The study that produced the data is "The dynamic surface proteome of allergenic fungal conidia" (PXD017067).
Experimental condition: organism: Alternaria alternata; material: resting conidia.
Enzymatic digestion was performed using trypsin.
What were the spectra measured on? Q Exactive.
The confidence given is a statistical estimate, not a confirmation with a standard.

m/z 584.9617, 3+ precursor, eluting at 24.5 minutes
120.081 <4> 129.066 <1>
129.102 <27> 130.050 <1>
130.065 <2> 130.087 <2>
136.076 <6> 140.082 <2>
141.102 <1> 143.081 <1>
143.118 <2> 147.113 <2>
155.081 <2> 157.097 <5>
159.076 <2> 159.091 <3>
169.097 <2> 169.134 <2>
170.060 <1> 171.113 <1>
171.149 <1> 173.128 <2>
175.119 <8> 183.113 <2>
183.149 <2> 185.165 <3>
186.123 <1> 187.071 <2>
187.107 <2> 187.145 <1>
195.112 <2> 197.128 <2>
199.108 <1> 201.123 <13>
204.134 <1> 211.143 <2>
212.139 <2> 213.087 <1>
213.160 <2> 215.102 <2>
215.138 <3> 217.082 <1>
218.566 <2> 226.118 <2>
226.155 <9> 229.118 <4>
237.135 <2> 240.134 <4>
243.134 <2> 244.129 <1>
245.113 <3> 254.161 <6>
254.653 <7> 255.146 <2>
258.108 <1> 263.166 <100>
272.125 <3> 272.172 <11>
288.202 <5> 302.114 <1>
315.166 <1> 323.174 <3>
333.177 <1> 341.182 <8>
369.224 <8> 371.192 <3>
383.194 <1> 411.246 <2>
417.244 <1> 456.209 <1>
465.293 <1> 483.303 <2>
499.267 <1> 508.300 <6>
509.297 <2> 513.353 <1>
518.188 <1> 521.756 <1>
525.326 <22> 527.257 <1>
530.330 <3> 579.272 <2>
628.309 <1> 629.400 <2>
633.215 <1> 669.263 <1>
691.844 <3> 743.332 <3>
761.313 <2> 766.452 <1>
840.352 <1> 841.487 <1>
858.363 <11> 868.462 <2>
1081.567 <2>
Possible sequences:
#1 VGVDPKDWTDDPRPR 99%
Mods: none | Monoisotopic mass: 1751.8591 Da | Bonds covered: 7 of 14 | Source protein: Trehalase (AA0117_g7589, A0A177E1G8) | Precursor neutral mass: 1751.863 Da
Explained peaks:
* 129.102 = a2
* 157.097 = b2
* 159.091 = immonium W
* 175.119 = y1
* 187.107 = int(VD-CO)
* 213.087 = int(DP)
* 215.102 = int(VD)
* 217.082 = int(TD)
* 226.155 = int(PK)
* 244.129 = int(KD)
* 254.161 = y2-H2O
* 254.653 = y4-NH3(2+)
* 255.146 = y2-NH3
* 263.166 = y4(2+)
* 272.125 = int(GVD)
* 272.172 = y2
* 302.114 = int(DW)
* 341.182 = int(DPK)
* 371.192 = b4
* 411.246 = y3-NH3
* 456.209 = int(DPKD)
* 508.300 = y4-NH3
* 518.188 = int(DWTD)
* 521.756 = y8(2+)
* 525.326 = y4
* 527.257 = int(PKDW)
* 579.272 = y9(2+)
* 628.309 = int(PKDWT)
* 691.844 = y11(2+)
* 743.332 = int(PKDWTD)